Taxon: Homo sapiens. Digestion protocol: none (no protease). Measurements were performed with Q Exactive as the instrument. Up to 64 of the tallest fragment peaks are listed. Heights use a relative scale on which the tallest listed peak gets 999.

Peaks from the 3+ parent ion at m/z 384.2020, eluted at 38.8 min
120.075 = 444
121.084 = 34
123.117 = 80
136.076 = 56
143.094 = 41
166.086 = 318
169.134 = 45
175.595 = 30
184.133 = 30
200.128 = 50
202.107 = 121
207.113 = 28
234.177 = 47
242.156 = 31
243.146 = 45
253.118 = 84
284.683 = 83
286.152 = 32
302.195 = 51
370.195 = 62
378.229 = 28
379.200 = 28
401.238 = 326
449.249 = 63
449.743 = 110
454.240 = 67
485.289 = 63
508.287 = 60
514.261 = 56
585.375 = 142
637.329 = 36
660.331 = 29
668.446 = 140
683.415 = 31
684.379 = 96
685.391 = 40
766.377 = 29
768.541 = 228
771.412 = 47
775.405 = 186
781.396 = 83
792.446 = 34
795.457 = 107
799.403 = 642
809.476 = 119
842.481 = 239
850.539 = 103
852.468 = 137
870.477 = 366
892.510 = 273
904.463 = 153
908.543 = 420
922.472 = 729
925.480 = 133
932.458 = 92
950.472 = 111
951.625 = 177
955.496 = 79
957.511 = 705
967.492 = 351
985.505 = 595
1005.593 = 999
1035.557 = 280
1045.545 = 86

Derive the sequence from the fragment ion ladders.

Precursor m/z 384.2020 at 3+ works out to 1149.584 Da neutral mass.

Take water plus a proton (19.018) as the start and read the y series from the C-terminus:
y1 166.086: +147.068 = F
y2 253.118: +87.032 = S
y4 508.287: +255.169 = a gap (could be R + V, in either order)
y5 637.329: +129.042 = E
y6 766.377: +129.048 = E
y7 922.472: +156.095 = R
y8 1035.557: +113.085 = L/I
From the last y ion up to MH+: 115.03 = D

We read the b series from the N-terminus, starting from a proton (1.007):
b? 514.261: +513.254 = residues left unassigned
b? 799.403: +285.142 = a gap (could be E + R, or V + W, in either order)
b? 985.505: +186.102 = a gap (could be S + V, in either order)
From the last b ion up to MH+ less water: 147.08 = F

Between the cleavages of b 799.403 and y 508.287, by the precursor mass: 156.09 = R
Between the cleavages of b 799.403 and y 253.118, by the precursor mass: 99.08 = V

Peptide match DLREERVSF; calc. mass 1149.578 Da. Caveat: nothing in these steps tells L from I.

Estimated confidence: confident, 99%
Annotated peaks: 166.086: y1, 253.118: y2, 508.287: y4, 637.329: y5, 766.377: y6, 922.472: y7, 1035.557: y8, 514.261: b4, 799.403: b6, 449.743: b7²⁺, 985.505: b8, 904.463: y7-H2O, 781.396: b6-H2O, 967.492: b8-H2O, 771.412: a6, 957.511: a8